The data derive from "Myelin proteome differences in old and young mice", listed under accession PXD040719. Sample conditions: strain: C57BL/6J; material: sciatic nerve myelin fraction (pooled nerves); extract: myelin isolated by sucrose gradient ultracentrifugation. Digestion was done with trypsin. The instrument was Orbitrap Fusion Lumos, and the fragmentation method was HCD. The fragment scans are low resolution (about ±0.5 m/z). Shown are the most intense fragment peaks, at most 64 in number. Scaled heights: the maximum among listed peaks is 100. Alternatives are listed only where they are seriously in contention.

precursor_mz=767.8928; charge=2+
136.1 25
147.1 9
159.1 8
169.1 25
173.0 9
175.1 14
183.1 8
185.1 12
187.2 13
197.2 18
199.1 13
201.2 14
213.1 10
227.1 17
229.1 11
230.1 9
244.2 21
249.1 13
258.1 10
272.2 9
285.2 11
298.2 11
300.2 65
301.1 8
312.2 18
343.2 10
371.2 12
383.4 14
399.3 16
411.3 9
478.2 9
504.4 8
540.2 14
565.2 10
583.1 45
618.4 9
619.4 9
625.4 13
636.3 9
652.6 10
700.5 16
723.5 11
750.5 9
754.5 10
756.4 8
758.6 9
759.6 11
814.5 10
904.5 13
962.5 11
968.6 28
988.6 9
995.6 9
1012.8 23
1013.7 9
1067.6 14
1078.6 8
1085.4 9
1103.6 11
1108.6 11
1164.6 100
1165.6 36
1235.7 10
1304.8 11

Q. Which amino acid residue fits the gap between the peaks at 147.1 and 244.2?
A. With a residue mass of 97.1, proline (P) matches the gap of 97.1.

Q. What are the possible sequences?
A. ADLAPVDVEFSFPK
Match confidence: 0.99

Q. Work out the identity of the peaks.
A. 147.1 = y1 +K, 244.2 = y2 +P, 478.2 = y4 +SF, 625.4 = y5 +F, 754.5 = y6 +E, 968.6 = y8 +DV, 1067.6 = y9 +V, 1164.6 = y10 +P, 583.1 = y10^2, 1235.7 = y11 +A, 618.4 = y11^2, 187.2 = b2 +AD, 300.2 = b3 +L, 371.2 = b4 +A, 227.1 = y2-NH3, 169.1 = b2-H2O, 159.1 = a2, 272.2 = a3, 343.2 = a4, 1165.6 = y10 13C